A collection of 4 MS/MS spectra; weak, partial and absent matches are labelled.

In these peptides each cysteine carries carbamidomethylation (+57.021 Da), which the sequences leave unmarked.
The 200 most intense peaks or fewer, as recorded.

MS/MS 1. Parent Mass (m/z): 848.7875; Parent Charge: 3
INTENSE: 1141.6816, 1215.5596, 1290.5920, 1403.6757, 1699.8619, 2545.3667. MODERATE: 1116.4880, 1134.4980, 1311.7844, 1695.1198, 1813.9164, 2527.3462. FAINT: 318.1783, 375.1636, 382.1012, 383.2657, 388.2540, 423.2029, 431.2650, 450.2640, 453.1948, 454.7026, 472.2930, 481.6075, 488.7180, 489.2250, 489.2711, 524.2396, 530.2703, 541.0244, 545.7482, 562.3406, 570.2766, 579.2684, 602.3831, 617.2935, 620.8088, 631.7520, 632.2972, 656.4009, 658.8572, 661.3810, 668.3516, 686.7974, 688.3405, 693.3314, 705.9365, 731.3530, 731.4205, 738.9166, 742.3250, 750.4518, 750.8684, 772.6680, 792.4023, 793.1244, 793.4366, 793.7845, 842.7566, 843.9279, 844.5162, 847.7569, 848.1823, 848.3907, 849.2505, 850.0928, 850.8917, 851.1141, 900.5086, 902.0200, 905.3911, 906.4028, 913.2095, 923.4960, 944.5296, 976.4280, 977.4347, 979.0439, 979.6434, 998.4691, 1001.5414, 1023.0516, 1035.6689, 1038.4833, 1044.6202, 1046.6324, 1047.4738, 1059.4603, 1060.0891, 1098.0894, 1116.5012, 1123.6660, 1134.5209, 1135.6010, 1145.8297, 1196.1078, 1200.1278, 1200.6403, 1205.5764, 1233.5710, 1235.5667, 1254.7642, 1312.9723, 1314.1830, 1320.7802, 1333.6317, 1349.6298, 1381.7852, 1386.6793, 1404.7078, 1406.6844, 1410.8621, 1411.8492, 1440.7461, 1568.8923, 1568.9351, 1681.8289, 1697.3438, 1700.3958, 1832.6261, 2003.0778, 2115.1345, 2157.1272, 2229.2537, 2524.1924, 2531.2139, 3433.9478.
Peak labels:
m/z 388.2540: y3
m/z 453.1948: b8²⁺
m/z 472.2930: y7²⁺
m/z 488.7180: b9²⁺
m/z 524.2396: b10²⁺
m/z 562.3406: y9-H2O²⁺
m/z 579.2684: b6
m/z 602.3831: y4
m/z 617.2935: b12²⁺
m/z 656.4009: y11²⁺
m/z 693.3314: b14-H2O²⁺
m/z 705.9365: y12²⁺
m/z 731.4205: y5
m/z 742.3250: b7
m/z 750.8684: b15²⁺
m/z 792.4023: b16-H2O²⁺
m/z 844.5162: y6
m/z 902.0200: y16²⁺
m/z 905.3911: b8
m/z 976.4280: b9
m/z 977.4347: b9 M+1
m/z 1044.6202: y8
m/z 1047.4738: b10
m/z 1116.4880: b11-H2O
m/z 1123.6660: y9-H2O
m/z 1134.4980: b11
m/z 1135.6010: b21²⁺
m/z 1141.6816: y9
m/z 1205.5764: a12
m/z 1215.5596: b12-H2O
m/z 1233.5710: b12
m/z 1254.7642: y10
m/z 1290.5920: b13
m/z 1311.7844: y11
m/z 1403.6757: b14
m/z 1410.8621: y12
m/z 1568.9351: y14
m/z 1813.9164: b18
m/z 2157.1272: b20
Hits:
1. HVGGPMYYAASVGLPTVLEK(hib)LQK | 90%
Mods: hydroxyisobutyrylation on K20
Elemental formula: C117H186N28O33S
Theoretical neutral mass: 2543.3458 Da
Matched intensity: 59%
Bond coverage: 16 of 22

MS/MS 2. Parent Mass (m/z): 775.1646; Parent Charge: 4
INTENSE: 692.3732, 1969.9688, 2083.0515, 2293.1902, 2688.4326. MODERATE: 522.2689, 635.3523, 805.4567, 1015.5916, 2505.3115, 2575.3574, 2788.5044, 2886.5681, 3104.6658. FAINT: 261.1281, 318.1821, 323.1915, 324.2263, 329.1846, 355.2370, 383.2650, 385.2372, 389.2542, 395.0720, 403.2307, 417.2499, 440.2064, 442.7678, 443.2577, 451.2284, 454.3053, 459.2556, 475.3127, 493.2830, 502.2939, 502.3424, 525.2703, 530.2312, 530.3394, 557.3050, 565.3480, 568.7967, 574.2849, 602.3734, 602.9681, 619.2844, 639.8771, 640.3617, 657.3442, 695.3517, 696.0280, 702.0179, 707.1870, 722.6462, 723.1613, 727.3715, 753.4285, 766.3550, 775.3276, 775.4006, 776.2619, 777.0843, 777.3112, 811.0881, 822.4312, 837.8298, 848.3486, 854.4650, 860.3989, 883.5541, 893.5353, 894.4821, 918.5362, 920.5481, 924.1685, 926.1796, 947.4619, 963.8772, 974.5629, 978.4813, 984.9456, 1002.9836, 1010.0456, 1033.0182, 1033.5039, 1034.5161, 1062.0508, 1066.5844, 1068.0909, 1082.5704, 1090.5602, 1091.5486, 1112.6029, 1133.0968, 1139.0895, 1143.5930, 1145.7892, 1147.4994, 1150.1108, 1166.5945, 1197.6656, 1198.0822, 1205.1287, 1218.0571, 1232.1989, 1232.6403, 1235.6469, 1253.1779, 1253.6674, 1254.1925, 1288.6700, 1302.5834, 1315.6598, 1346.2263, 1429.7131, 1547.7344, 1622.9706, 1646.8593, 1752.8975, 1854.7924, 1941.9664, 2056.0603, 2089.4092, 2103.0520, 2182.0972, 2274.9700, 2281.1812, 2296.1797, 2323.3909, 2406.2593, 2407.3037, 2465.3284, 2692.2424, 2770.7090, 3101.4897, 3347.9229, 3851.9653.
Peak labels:
m/z 318.1821: y5²⁺
m/z 324.2263: internal LPI
m/z 355.2370: internal LGLA
m/z 403.2307: y7²⁺
m/z 443.2577: b3
m/z 451.2284: y3
m/z 522.2689: y4
m/z 602.9681: b15³⁺
m/z 635.3523: y5
m/z 657.3442: b11²⁺
m/z 692.3732: y6
m/z 727.3715: b18³⁺
m/z 805.4567: y7
m/z 918.5362: y8
m/z 1015.5916: y9
m/z 1033.0182: b17-H2O²⁺
m/z 1033.5039: b17-NH3²⁺
m/z 1090.5602: b18²⁺
m/z 1112.6029: b9
m/z 1143.5930: y20²⁺
m/z 1288.6700: b22²⁺
m/z 1941.9664: a16
m/z 1969.9688: b16
m/z 2083.0515: b17
m/z 2293.1902: b19
m/z 2406.2593: b20
Hits:
1. K(hib)VEQKIANDNSLNHEYLPILGLAEFR | 35%

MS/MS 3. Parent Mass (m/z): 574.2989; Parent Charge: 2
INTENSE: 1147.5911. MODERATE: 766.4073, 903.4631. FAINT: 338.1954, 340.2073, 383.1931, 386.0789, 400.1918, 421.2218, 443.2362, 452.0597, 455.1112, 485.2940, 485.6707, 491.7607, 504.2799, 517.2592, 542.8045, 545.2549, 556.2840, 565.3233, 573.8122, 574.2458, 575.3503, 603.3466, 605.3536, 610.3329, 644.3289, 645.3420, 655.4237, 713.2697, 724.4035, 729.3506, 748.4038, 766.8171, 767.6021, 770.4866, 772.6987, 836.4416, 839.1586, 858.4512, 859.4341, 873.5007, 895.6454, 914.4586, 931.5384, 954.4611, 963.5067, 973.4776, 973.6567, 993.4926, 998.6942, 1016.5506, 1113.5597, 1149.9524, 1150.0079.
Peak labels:
m/z 421.2218: b6-NH3²⁺
m/z 443.2362: y6-H2O²⁺
m/z 504.2799: y3
m/z 517.2592: a4
m/z 545.2549: b4
m/z 603.3466: y4
m/z 644.3289: b5
m/z 748.4038: y5-H2O
m/z 766.4073: y5
m/z 858.4512: b6
m/z 903.4631: y6
m/z 973.4776: b7
m/z 1016.5506: y7
m/z 1147.5911: precursor
Hits:
1. MLHYVK(hib)DR | 90%
Mods: hydroxyisobutyrylation on K6
Elemental formula: C51H82N14O14S
Theoretical neutral mass: 1146.5856 Da
Matched intensity: 88%
Bond coverage: 7 of 7

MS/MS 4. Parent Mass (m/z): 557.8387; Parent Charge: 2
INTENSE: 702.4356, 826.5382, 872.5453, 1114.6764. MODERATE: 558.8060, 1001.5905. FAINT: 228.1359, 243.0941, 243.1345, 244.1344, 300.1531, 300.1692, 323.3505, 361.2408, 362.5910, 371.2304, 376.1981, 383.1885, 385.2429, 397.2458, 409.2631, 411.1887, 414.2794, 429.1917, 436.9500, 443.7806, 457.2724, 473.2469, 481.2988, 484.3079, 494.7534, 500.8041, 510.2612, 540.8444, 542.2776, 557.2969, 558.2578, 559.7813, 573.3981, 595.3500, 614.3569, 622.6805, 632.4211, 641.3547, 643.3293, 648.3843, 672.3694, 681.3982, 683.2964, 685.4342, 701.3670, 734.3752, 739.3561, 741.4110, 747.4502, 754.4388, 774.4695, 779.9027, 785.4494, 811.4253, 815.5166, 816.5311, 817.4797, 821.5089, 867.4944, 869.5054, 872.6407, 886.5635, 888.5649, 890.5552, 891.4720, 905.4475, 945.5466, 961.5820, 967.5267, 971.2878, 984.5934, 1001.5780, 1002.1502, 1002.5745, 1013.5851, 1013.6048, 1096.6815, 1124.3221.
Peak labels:
m/z 243.1345: b2
m/z 300.1531: b3
m/z 361.2408: y2
m/z 542.2776: b5
m/z 573.3981: y4
m/z 641.3547: b6
m/z 702.4356: y5
m/z 754.4388: b7
m/z 815.5166: y6
m/z 872.5453: y7
m/z 1001.5905: y8
m/z 1114.6764: precursor
Hits:
1. IEGLEVLK(hib)K | 60%
2. IEGLEVLKK(hib) | 30%
Too few site-determining ions to place the modification firmly.

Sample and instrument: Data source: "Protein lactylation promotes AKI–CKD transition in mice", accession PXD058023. The analysed material came from Mus musculus. The study asks whether protein lactylation drives the transition from acute kidney injury to chronic kidney disease in mice. Severe and moderate ischemic AKI models (35 or 25 min bilateral renal ischemia) were compared, and the lactylome of kidney tissue was profiled over time after injury. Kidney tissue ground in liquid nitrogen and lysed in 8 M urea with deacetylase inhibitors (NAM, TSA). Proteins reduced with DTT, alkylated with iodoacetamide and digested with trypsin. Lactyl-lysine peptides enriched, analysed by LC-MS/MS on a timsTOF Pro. Digestion protease: trypsin. MS/MS acquired on timsTOF Pro. These are deconvoluted peaks, so an ion of higher charge, the precursor included, can appear at its 1+ m/z.